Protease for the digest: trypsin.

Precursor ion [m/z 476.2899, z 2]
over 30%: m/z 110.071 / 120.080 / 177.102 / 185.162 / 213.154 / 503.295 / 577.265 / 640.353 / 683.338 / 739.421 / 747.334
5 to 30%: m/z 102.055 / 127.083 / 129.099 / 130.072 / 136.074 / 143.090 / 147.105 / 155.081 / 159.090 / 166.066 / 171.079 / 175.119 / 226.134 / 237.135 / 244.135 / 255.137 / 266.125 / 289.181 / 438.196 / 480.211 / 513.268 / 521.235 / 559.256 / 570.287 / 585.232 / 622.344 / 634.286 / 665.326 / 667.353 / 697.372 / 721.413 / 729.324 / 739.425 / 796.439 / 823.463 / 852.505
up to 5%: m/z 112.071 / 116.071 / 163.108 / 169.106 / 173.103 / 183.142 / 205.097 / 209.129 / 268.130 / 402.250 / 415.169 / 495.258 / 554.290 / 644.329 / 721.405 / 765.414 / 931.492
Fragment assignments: y1 +R 175.119, y3 +QV 402.250, y4 +T 503.295, y5 +H 640.353, y6 +V 739.421, y7 +L 852.505, y5-H2O 622.344, y6-H2O 721.413, imm(H) 110.071
Best hit: VLVHTQVR
Probability correct: 99%
Theoretical neutral mass: 950.5661 Da | Matched intensity: 31% | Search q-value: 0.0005 | Order taken from the database: Q6-V7